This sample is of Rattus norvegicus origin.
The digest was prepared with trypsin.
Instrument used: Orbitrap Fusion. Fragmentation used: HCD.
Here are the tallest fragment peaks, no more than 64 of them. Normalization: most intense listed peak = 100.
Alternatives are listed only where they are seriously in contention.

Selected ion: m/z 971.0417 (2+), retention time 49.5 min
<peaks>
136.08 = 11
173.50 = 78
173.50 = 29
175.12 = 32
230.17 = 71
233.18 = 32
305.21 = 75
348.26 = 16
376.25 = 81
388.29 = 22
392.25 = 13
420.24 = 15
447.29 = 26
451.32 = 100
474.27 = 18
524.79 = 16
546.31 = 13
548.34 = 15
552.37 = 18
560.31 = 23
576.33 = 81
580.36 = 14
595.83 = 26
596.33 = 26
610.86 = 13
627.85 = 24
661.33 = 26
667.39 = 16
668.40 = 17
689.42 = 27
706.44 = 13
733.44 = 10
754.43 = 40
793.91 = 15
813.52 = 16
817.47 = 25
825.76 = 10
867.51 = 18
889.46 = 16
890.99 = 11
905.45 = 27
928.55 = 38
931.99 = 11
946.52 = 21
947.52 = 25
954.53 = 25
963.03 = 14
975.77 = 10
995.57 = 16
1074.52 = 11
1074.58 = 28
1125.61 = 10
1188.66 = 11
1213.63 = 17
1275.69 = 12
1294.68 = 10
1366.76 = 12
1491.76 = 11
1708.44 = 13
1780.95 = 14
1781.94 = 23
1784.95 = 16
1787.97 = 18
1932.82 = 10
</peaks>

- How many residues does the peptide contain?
  The peptide has 12 residues.

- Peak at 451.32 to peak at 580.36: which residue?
  Peak-to-peak difference 129.04; matches glutamate (E), residue mass 129.04.

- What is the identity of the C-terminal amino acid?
  Residue: lysine (K).

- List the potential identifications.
  [+304.2071]-AAELQEQLSSEK[+304.2071], probability 0.99

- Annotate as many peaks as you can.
  305.21 = intact tag, 348.26 = a1, 376.25 = b1, 447.29 = b2, 451.32 = y1, 548.34 = a3, 576.33 = b3, 580.36 = y2, 667.39 = y3, 689.42 = b4, 754.43 = y4, 817.47 = b5, 867.51 = y5, 946.52 = b6, 947.52 = b6 iso1, 995.57 = y6, 1074.58 = b7

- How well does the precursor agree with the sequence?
  Calculation gives m/z 971.0429, hence an error of -1.2 ppm.